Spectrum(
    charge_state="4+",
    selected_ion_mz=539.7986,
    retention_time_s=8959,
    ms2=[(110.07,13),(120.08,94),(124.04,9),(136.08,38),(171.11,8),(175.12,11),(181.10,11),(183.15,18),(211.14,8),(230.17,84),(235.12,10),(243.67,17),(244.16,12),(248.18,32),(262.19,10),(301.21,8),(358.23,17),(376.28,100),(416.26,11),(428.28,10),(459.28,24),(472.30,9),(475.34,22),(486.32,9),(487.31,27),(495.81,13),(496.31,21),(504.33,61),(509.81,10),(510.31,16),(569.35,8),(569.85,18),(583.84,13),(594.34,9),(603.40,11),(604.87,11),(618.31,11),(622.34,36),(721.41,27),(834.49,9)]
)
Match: [TMT6plex]-QTYVLTGM[Oxidation]EGDLVQK[TMT6plex]
Probability correct: 99%
PTMs: a TMT 6/10/11-plex tag on the N-terminus, oxidation on M8 and a TMT 6/10/11-plex tag on K15
Chemical formula: C89[13C]8H160N20[15N]2O30S
Precursor error: +2.4 ppm
Share of listed intensity explained: 54%
Bond coverage: 9 of 14
Measured neutral mass: 2155.165 Da
Residues whose order the peaks leave open: T6-G10, D11-L12
Peak assignments:
| m/z | ion |
|---|---|
| 376.28 | y1 |
| 504.33 | y2 |
| 603.40 | y3 |
| 416.26 | y5^2+ |
| 358.23 | b1 |
| 459.28 | b2 |
| 622.34 | b3 |
| 721.41 | b4 |
| 834.49 | b5 |
| 486.32 | y2-H2O |
| 487.31 | y2-NH3 |
| 244.16 | y2-NH3^2+ |
| 594.34 | a3 |
| 136.08 | imm Y |
| 230.17 | cleaved tag |

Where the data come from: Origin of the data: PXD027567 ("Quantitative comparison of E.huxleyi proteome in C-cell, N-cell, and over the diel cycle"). Sample organism: Emiliania huxleyi. Protein digestion was performed with trypsin. Instrument and fragmentation method: Q Exactive HF, HCD.